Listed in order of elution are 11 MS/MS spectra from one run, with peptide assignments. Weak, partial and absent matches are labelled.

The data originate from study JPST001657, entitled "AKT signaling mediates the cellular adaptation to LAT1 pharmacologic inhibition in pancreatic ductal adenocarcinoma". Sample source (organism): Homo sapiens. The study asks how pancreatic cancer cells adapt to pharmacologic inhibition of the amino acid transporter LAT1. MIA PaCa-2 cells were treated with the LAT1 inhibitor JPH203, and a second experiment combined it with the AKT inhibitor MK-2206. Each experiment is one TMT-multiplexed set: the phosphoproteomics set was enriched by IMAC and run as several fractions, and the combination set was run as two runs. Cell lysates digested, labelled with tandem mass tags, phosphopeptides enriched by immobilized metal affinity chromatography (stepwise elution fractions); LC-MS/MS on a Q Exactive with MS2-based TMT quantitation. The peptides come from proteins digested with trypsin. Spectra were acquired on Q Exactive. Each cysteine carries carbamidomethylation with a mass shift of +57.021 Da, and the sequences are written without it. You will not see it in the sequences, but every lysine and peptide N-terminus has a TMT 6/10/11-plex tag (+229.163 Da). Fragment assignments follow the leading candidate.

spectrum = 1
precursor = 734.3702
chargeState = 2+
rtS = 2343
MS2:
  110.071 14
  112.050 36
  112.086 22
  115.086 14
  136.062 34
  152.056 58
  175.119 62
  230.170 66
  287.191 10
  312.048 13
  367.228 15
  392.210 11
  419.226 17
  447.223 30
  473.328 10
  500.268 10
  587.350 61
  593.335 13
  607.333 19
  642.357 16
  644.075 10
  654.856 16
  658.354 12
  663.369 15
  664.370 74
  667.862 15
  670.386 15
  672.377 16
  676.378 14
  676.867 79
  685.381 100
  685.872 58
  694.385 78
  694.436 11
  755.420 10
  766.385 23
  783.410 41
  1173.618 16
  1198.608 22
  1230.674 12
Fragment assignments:
m/z 175.12: y1
m/z 587.35: y5
m/z 287.19: b1
m/z 447.22: b2
m/z 670.39: y6-H3PO4
m/z 783.41: b5-H3PO4
m/z 392.21: b5-H3PO4^2+
m/z 419.23: a2
m/z 685.38: parent-H3PO4^2+
m/z 112.09: R-NH3 immonium
m/z 230.17: intact tag
Candidates: {"GCPRT(ph)PTTLR": "99%"}
Chemical formula: C55[13C]4H104N18[15N]O20PS
Theoretical neutral mass: 1466.7268 Da
From protein: Serine/threonine-protein kinase N3 (PKN3, Q6P5Z2)
Species: Homo sapiens

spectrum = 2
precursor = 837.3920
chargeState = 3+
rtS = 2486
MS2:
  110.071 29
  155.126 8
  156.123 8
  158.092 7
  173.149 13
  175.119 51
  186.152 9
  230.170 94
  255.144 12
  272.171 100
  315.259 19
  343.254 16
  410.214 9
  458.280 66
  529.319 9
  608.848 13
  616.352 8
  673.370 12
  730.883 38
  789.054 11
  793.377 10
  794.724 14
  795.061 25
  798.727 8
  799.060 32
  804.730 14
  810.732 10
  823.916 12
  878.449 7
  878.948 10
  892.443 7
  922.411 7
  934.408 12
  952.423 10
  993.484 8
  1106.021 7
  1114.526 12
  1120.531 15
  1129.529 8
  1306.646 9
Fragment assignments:
m/z 175.12: y1
m/z 272.17: y2
m/z 343.25: b1
m/z 458.28: b2
m/z 529.32: b3
m/z 616.35: b4
m/z 608.85: b7^2+
m/z 673.37: b8^2+
m/z 730.88: b9^2+
m/z 823.92: b11^2+
m/z 892.44: b12^2+
m/z 158.09: y1-NH3
m/z 255.14: y2-NH3
m/z 952.42: y9-H3PO4
m/z 315.26: a1
m/z 804.73: parent-H3PO4^3+
m/z 110.07: H immonium
m/z 230.17: intact tag
Candidates: {"IDASKNEEDEGHSNSS(ph)PR": "80%", "IDASKNEEDEGHS(ph)NSSPR": "10%", "IDASKNEEDEGHSNS(ph)SPR": "10%"}
The doubt is over which residue is modified.
From protein: Heterogeneous nuclear ribonucleoprotein D0 (HNRNPD, Q14103)
Species: Homo sapiens

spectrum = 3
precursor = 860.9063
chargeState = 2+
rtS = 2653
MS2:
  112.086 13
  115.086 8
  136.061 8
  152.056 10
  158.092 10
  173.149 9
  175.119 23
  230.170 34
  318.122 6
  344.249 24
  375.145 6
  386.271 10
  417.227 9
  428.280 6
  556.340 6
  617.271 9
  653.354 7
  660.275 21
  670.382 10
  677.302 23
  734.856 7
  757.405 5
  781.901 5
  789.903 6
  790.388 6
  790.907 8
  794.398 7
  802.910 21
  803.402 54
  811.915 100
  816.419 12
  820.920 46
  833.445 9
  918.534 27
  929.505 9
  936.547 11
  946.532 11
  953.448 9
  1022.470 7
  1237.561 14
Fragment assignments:
m/z 175.12: y1
m/z 677.30: y6
m/z 790.39: y7
m/z 953.45: y8
m/z 386.27: b1
m/z 158.09: y1-NH3
m/z 318.12: y2-NH3
m/z 375.15: y3-NH3
m/z 660.28: y6-NH3
m/z 1022.47: y9-H3PO4
m/z 1237.56: y11-H3PO4
m/z 670.38: b4-H3PO4
m/z 833.45: b5-H3PO4
m/z 946.53: b6-H3PO4
m/z 811.92: parent-H3PO4^2+
m/z 112.09: R-NH3 immonium
m/z 230.17: intact tag
Candidates: {"RSQS(ph)YIPTSGCR": "95%"}
Chemical formula: C65[13C]4H115N21[15N]O25PS
Theoretical neutral mass: 1719.7967 Da
From protein: Pleckstrin homology domain-containing family A member 2 (PLEKHA2, Q9HB19)
Species: Homo sapiens

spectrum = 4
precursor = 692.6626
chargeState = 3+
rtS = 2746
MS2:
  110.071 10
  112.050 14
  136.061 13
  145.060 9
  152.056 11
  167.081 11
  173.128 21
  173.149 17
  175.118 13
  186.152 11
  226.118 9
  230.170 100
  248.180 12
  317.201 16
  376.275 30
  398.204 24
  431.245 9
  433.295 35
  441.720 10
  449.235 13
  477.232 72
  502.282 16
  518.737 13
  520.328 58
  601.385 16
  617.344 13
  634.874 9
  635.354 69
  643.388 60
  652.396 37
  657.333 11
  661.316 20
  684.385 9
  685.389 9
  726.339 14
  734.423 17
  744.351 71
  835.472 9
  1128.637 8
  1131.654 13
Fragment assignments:
m/z 376.28: y1
m/z 433.30: y2
m/z 520.33: y3
m/z 635.35: y4
m/z 734.42: y5
m/z 835.47: y6
m/z 317.20: b1
m/z 477.23: b2
m/z 661.32: b4
m/z 617.34: y4-H2O
m/z 744.35: b5-H3PO4
m/z 449.24: a2
m/z 145.06: SG internal
m/z 230.17: intact tag
Candidates: {"SCPST(ph)PSSGATVDSGK": "90%"}
Chemical formula: C76[13C]8H141N20[15N]2O34PS
Theoretical neutral mass: 2074.9648 Da
From protein: [F-actin]-monooxygenase MICAL3 (MICAL3, Q7RTP6)
Species: Homo sapiens

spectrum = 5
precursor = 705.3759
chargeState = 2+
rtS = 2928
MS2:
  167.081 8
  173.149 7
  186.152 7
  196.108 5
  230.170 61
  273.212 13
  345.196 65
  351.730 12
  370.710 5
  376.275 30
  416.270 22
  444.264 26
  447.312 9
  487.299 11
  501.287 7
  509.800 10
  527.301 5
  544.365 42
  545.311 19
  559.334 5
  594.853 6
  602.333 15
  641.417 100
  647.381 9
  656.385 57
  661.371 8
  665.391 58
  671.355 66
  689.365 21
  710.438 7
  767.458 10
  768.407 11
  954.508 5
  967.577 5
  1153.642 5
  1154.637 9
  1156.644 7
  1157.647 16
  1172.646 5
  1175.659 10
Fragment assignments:
m/z 376.28: y1
m/z 447.31: y2
m/z 544.37: y3
m/z 641.42: y4
m/z 345.20: b1
m/z 444.26: b2
m/z 545.31: b3
m/z 602.33: b4
m/z 710.44: y5-H3PO4
m/z 767.46: y6-H3PO4
m/z 967.58: y8-H3PO4
m/z 527.30: b3-H2O
m/z 671.36: b5-H3PO4
m/z 768.41: b6-H3PO4
m/z 416.27: a2
m/z 656.39: parent-H3PO4^2+
m/z 230.17: intact tag
Candidates: {"DVTGS(ph)PPAK": "99%"}
Chemical formula: C53[13C]8H103N12[15N]2O21P
Theoretical neutral mass: 1408.7369 Da
From protein: Zinc finger protein 217 (ZNF217, O75362)
Species: Homo sapiens

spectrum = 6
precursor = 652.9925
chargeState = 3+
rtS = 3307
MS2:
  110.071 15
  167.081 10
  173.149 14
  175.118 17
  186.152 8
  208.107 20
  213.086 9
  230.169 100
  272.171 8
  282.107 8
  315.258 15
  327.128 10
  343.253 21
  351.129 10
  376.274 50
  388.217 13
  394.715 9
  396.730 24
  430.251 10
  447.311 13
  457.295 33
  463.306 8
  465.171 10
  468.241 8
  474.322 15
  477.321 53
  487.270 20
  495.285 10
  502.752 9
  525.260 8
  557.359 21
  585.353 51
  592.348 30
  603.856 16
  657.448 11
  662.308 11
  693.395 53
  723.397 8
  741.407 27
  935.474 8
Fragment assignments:
m/z 376.27: y1
m/z 477.32: y2
m/z 592.35: y3
m/z 693.40: y4
m/z 343.25: b1
m/z 457.30: b2
m/z 585.35: b3
m/z 502.75: y7-NH3^2+
m/z 741.41: b5-H3PO4
m/z 315.26: a1
m/z 557.36: a3
m/z 213.09: PD internal
m/z 327.13: PDN internal
m/z 230.17: intact tag
Candidates: {"LNQSS(ph)PDNVTDTK": "80%", "LNQS(ph)SPDNVTDTK": "15%"}
The doubt is over which residue is modified.
From protein: Calmodulin-regulated spectrin-associated protein 2 (CAMSAP2, Q08AD1)
Species: Homo sapiens

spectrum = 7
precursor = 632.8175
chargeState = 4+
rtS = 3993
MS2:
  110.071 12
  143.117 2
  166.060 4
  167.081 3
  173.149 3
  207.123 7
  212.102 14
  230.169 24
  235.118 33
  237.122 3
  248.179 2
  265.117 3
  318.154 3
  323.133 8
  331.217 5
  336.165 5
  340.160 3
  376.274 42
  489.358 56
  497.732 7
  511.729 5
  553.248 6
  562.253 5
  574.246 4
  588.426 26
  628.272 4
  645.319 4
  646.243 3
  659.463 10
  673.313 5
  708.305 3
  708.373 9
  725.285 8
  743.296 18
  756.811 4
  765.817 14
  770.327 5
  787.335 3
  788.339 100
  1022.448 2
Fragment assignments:
m/z 376.27: y1
m/z 489.36: y2
m/z 588.43: y3
m/z 659.46: y4
m/z 331.22: b1
m/z 574.25: b2
m/z 673.31: b3
m/z 788.34: b4
m/z 1022.45: b6
m/z 511.73: b6^2+
m/z 562.25: b7^2+
m/z 708.31: b9^2+
m/z 765.82: b10^2+
m/z 770.33: b4-H2O
m/z 553.25: b7-H2O^2+
m/z 756.81: b10-H2O^2+
m/z 645.32: a3
m/z 207.12: PH-CO internal
m/z 212.10: PN internal
m/z 235.12: PH internal
m/z 237.12: TY-CO internal
m/z 265.12: TY internal
m/z 318.15: PHT-H2O internal
m/z 336.17: PHT internal
m/z 340.16: PNQ internal
m/z 628.27: PHTYE internal
m/z 743.30: PHTYED internal
m/z 110.07: H immonium
m/z 230.17: intact tag
Candidates: {"TY(ph)VDPHTYEDPNQAVLK": "99%"}
Chemical formula: C105[13C]8H173N24[15N]2O37P
Theoretical neutral mass: 2527.2402 Da
From protein: Ephrin type-A receptor 2 (EPHA2, P29317)
Species: Homo sapiens

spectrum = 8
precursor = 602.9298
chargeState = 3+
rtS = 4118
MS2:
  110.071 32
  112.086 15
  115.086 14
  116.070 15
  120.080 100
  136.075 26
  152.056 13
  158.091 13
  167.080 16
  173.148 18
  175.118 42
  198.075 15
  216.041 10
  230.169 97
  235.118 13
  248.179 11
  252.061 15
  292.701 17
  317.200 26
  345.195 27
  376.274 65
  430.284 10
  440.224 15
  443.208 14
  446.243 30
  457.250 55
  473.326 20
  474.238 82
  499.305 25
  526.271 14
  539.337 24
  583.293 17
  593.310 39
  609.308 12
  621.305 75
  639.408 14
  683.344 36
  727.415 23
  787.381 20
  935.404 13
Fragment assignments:
m/z 175.12: y1
m/z 457.25: y4
m/z 345.20: b1
m/z 474.24: b2
m/z 621.31: b3
m/z 935.40: b6
m/z 158.09: y1-NH3
m/z 440.22: y4-NH3
m/z 526.27: y5-H3PO4
m/z 317.20: a1
m/z 446.24: a2
m/z 593.31: a3
m/z 112.09: R-NH3 immonium
m/z 120.08: F immonium
m/z 230.17: intact tag
Candidates: {"DEFPCGFTS(ph)PANR": "95%"}
Chemical formula: C72[13C]4H113N19[15N]O27PS
Theoretical neutral mass: 1805.7647 Da
From protein: Dedicator of cytokinesis protein 11 (DOCK11, Q5JSL3)
Species: Homo sapiens

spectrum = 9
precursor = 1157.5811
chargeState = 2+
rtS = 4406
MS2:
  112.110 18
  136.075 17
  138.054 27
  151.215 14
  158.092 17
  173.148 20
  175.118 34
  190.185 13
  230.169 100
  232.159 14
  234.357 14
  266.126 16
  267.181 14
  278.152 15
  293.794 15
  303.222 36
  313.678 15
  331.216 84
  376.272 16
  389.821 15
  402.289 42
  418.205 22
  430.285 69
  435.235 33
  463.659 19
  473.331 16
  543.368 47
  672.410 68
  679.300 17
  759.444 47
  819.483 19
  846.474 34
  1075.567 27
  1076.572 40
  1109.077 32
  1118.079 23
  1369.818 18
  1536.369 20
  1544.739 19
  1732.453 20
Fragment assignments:
m/z 175.12: y1
m/z 435.24: y3
m/z 1075.57: y9
m/z 331.22: b1
m/z 430.29: b2
m/z 543.37: b3
m/z 672.41: b4
m/z 759.44: b5
m/z 846.47: b6
m/z 158.09: y1-NH3
m/z 418.21: y3-NH3
m/z 1544.74: y14-H3PO4
m/z 303.22: a1
m/z 402.29: a2
m/z 136.08: Y immonium
m/z 230.17: intact tag
Candidates: {"TVIESSPES(ph)PVTITEPYR": "85%"}
Chemical formula: C96[13C]4H162N22[15N]O37P
Theoretical neutral mass: 2313.1344 Da
From protein: Gem-associated protein 5 (GEMIN5, Q8TEQ6)
Species: Homo sapiens

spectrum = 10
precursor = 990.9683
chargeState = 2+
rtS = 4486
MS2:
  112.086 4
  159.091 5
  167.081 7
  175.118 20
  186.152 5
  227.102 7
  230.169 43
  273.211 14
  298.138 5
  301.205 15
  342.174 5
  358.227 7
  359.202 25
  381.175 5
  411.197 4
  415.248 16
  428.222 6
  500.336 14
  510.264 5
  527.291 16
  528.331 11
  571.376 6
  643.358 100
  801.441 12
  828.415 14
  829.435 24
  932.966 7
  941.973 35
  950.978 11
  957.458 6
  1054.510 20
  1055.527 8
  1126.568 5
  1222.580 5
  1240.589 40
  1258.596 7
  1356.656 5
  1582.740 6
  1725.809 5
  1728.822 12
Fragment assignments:
m/z 175.12: y1
m/z 359.20: y3
m/z 301.21: b1
m/z 358.23: b2
m/z 415.25: b3
m/z 528.33: b4
m/z 643.36: b5
m/z 829.44: b6
m/z 1055.53: b8
m/z 1126.57: b9
m/z 1356.66: b11
m/z 342.17: y3-NH3
m/z 428.22: y4-H3PO4
m/z 527.29: y5-H3PO4
m/z 828.42: y8-H3PO4
m/z 957.46: y9-H3PO4
m/z 1054.51: y10-H3PO4
m/z 1240.59: y11-H3PO4
m/z 1582.74: y15-H3PO4
m/z 273.21: a1
m/z 500.34: a4
m/z 801.44: a6
m/z 941.97: parent-H3PO4^2+
m/z 227.10: PE internal
m/z 298.14: PEA internal
m/z 112.09: R-NH3 immonium
m/z 159.09: W immonium
m/z 230.17: intact tag
Candidates: {"AGGLDWPEATEVS(ph)PSR": "99%"}
Chemical formula: C80[13C]4H131N21[15N]O31P
Theoretical neutral mass: 1979.9193 Da
From protein: Plakophilin-3 (PKP3, Q9Y446)
Species: Homo sapiens

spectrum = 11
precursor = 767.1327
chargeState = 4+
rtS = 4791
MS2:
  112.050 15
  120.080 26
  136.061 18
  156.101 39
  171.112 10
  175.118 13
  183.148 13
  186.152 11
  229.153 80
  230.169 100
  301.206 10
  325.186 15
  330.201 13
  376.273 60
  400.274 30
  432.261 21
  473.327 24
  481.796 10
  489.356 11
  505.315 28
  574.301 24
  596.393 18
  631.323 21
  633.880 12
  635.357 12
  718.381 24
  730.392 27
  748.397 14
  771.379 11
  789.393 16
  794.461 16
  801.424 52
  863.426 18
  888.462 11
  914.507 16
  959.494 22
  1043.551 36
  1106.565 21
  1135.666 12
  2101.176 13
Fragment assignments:
m/z 376.27: y1
m/z 505.32: y2
m/z 748.40: y4
m/z 863.43: y5
m/z 574.30: b3
m/z 631.32: b4
m/z 730.39: b5
m/z 801.42: b6
m/z 914.51: b7
m/z 1043.55: b8
m/z 959.49: y6-NH3
m/z 325.19: PLN internal
m/z 230.17: intact tag
Candidates: {"TQDGVALEIQPLNS(ph)QEGIDNEEK": "90%"}
Chemical formula: C121[13C]8H212N31[15N]2O50P
Theoretical neutral mass: 3064.5008 Da
From protein: Plasma membrane calcium-transporting ATPase 4 (ATP2B4, P23634)
Species: Homo sapiens